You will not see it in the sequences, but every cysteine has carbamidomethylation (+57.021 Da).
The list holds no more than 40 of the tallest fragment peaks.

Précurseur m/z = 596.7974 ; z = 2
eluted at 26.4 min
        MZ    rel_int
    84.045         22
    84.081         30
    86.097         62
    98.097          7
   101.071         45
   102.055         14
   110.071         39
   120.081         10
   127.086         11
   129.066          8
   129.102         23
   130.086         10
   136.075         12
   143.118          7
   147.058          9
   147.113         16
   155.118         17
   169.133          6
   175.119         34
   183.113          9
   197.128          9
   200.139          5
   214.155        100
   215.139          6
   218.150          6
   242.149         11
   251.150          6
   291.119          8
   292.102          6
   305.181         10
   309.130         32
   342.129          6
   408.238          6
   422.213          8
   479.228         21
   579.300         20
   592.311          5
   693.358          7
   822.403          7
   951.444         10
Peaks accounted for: none
Match: unassigned

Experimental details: Proteins were cut into peptides with trypsin. Frag. method: HCD.